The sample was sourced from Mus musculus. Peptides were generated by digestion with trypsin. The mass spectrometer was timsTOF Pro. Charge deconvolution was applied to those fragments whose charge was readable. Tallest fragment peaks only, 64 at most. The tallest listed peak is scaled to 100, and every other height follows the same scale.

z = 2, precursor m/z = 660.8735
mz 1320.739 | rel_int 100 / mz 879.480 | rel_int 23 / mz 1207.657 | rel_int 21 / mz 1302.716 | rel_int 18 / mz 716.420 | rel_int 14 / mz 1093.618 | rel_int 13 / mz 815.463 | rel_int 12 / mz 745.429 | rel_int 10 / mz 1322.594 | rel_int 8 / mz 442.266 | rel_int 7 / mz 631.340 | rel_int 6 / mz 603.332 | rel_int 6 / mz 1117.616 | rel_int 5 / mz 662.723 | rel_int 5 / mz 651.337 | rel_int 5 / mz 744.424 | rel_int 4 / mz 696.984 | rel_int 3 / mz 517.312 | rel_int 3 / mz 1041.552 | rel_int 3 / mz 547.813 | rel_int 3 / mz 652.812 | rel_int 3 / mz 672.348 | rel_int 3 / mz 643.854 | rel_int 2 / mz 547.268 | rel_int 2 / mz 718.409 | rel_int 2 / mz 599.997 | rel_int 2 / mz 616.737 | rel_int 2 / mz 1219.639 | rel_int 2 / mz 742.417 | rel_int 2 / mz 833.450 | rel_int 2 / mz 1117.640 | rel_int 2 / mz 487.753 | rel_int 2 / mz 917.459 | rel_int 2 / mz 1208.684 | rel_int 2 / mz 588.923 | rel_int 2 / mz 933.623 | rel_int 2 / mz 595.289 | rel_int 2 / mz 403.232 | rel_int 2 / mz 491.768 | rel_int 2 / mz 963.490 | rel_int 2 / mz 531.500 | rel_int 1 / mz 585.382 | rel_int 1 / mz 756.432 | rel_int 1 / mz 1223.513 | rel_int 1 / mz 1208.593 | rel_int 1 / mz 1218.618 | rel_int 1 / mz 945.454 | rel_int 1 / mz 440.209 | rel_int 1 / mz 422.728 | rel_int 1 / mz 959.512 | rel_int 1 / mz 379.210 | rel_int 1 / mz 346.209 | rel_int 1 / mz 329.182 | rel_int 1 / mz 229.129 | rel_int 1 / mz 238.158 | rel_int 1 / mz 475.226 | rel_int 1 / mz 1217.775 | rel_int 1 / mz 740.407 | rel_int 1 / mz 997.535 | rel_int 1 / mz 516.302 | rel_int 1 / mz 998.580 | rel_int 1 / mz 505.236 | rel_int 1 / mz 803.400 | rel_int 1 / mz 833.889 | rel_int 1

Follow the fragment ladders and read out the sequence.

Neutral mass 1319.732 Da (precursor m/z 660.8735, 2+).

y series, C-terminal residue first, counted from water plus a proton (19.018):
y(n) 603.332: +584.314 = a stretch of undetermined residues
y(n) 716.420: +113.088 = L/I
y(n) 879.480: +163.060 = Y
y(n) 1093.618: +214.138 = a gap that may be L/I + T (this step gives no order)
y(n) 1207.657: +114.039 = N
MH+ minus the last y ion: 113.08 = L/I

We read the b series from the N-terminus, starting from a proton (1.007):
b(n) 442.266: +441.259 = a stretch of undetermined residues
b(n) 718.409: +276.143 = a gap that may be L/I + Y (this step gives no order)
b(n) 833.450: +115.041 = D
From the final b ion to the whole peptide (MH+ minus water): 469.28 = a stretch of undetermined residues

These singly charged ions give only part of the sequence: LN(214.138 Da)YLD(469.28 Da). L = Leu or Ile.

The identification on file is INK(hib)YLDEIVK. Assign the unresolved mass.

214.138: K(hib), 214.132 by calculation
469.28: EIVK, 469.290 by calculation
Peptide mass: 1319.734 Da (calculated).

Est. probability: 90%
Matched peaks: 603.33 y5, 716.42 y6, 879.48 y7, 1093.62 y8, 1207.66 y9, 442.27 b3, 718.41 b5, 833.45 b6, 945.45 b7-NH3, 1320.74 precursor